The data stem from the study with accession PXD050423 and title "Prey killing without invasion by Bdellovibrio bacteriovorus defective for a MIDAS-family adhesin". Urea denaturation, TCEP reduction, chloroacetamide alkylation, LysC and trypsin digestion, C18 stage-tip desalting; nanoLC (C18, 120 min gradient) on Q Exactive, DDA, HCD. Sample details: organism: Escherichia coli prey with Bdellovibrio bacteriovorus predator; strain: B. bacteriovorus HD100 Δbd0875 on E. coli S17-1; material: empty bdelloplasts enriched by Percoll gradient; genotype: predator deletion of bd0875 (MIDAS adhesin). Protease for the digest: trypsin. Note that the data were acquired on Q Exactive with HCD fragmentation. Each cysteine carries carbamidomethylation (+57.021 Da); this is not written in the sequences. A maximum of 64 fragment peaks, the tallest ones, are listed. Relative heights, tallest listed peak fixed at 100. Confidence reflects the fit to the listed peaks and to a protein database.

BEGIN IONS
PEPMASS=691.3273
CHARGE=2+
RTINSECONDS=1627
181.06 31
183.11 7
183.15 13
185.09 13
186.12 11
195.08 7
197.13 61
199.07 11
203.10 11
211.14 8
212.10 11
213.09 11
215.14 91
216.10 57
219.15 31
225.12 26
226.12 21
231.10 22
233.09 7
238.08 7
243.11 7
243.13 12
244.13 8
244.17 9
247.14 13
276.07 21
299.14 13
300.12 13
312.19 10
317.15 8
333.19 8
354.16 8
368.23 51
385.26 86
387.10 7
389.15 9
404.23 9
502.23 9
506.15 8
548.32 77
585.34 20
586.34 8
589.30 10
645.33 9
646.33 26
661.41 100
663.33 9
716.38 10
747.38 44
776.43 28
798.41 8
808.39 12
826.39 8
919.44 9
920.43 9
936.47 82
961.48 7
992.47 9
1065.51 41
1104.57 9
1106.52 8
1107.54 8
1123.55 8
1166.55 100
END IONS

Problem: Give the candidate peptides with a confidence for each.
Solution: SQTECDIYPLR (confident)

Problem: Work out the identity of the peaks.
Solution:
1166.55: y9
661.41: y5
385.26: y3
936.47: y7
548.32: y4
216.10: b2
368.23: y3-17
1065.51: y8
776.43: y6
231.10: internal TE
276.07: internal CD
300.12: b3-17
183.15: internal PL-28
299.14: b3-18
203.10: internal TE-28
199.07: b2-17
213.09: internal TE-18
389.15: internal CDI
919.44: y7-17
211.14: internal PL
317.15: b3

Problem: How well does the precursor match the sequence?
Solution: The theoretical m/z is 691.3245, which gives an error of +4.1 ppm.

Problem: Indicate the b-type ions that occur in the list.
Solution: b2 and b3.

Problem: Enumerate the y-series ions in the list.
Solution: y3, y4, y5, y6, y7, y8 and y9.